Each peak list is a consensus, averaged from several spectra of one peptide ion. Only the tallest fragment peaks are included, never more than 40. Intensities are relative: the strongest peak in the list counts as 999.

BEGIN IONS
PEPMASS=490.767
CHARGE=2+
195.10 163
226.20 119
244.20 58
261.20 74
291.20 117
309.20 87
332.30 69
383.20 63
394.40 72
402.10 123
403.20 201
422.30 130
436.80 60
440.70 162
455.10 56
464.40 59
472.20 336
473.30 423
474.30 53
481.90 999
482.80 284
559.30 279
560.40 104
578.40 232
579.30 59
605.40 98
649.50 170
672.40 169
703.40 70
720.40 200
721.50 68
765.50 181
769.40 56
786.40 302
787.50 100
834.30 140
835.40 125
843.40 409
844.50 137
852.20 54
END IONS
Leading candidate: HGNIGVAANK
Estimated probability: 0.99
Modifications: none
Share of listed intensity explained: 63%
From protein: Uncharacterized helicase C694.02 (SPAC694.02, Q9P7T8)
Position in protein: 1509-1518
Peak assignments: 481.90 [prec-H2O++] | 843.40 [y9] | 786.40 [y8] | 559.30 [y6] | 578.40 [b6] | 403.20 [y4] | 720.40 [b8] | 672.40 [y7] | 195.10 [b2] | 834.30 [b9] | 844.50 [y9 iso1] | 422.30 [b4] | 291.20 [b3-H2O] | 560.40 [y6 iso1] | 787.50 [y8 iso1] | 309.20 [b3] | 261.20 [y2] | 703.40 [b8-NH3] | 332.30 [y3] | 721.50 [b8 iso1] | 579.30 [b6 iso1] | 244.20 [y2-NH3] | 769.40 [y8-NH3]

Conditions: Species sampled: Schizosaccharomyces pombe. Precursors were fragmented using CID. MS2 resolution: low (0.5 m/z tolerance).